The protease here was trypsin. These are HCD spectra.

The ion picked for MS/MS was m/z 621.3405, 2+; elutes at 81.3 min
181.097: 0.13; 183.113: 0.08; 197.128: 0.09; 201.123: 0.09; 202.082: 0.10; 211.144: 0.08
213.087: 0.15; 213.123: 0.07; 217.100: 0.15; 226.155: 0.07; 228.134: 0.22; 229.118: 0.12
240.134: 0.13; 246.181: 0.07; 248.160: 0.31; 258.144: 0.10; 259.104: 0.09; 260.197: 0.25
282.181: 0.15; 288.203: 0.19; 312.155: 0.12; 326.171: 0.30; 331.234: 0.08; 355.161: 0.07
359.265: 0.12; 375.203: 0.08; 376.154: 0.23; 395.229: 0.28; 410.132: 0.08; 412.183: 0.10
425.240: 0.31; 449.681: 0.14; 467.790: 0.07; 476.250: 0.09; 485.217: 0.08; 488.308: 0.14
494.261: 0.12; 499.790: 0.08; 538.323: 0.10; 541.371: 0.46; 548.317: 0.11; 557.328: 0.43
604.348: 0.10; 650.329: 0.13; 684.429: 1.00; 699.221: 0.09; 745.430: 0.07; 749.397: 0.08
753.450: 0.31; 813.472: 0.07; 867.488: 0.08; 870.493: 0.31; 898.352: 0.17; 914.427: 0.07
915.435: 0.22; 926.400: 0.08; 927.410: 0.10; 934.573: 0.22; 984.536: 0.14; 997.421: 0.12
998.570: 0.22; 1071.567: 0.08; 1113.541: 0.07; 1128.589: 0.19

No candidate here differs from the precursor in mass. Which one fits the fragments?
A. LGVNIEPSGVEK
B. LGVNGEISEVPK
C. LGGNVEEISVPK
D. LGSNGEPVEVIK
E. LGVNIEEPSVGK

D, sequence LGSNGEPVEVIK. Matched b and y ions by option: 2 for A, 2 for B, 3 for C, 10 for D and 2 for E.

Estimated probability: 99%
Peak identities: 260.20 is y2, 359.27 is y3, 488.31 is y4, 684.43 is y6, 813.47 is y7, 870.49 is y8, 984.54 is y9, 1071.57 is y10, 1128.59 is y11, 258.14 is b3, 240.13 is b3-H2O, 355.16 is b4-NH3, 412.18 is b5-NH3, 259.10 is int. GSN, 326.17 is int. EPV, 425.24 is int. PVEV, 538.32 is int. PVEVI
Probable co-eluting peptide: AKEDHSDDVNPDPLAIK, charge 3, m/z 621.97; its peaks: 331.23 is y3, 541.37 is y5, 753.45 is y7, 867.49 is y8, 898.35 is b8, 997.42 is b9